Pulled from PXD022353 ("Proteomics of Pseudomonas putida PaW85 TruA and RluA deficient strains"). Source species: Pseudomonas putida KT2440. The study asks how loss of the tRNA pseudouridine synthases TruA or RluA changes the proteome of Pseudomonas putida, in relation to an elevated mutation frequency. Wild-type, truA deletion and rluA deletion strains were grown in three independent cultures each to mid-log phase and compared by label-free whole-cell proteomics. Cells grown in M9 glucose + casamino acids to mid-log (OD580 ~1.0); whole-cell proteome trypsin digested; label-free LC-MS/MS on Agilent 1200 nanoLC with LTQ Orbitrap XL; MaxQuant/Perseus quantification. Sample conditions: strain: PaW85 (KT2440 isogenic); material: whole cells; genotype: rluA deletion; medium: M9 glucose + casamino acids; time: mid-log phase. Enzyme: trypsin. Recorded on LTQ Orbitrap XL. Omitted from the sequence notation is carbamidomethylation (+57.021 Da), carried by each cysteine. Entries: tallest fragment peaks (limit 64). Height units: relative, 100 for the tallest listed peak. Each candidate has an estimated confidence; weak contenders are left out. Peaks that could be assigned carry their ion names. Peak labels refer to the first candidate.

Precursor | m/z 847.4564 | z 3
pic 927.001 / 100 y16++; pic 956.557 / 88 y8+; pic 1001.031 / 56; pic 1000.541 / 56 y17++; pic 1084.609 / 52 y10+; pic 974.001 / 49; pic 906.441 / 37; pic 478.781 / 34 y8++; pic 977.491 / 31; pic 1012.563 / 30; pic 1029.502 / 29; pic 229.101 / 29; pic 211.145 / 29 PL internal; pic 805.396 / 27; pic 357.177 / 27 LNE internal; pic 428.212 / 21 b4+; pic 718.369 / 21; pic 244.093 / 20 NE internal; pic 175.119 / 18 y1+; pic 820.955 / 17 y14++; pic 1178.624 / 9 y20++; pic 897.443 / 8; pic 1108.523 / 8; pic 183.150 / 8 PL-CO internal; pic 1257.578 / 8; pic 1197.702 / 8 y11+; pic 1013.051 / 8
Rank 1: ALNELFPDWKELGAPLNTEVKR [90%]
PTMs: none; Chemical formula: C116H182N30O34; Monoisotopic mass: 2539.3435 Da; Precursor error: +1.5 ppm; Backbone bonds with an ion: 9 of 21; Protein: Electron transfer flavoprotein-ubiquinone oxidoreductase (PP_4203, Q88F95); Location: 68-89; Measured neutral mass: 2539.347 Da; Stretches of unproven order: A1-L2, N3-E4, P7-D8, W9-E11, G13-A14, P15-K21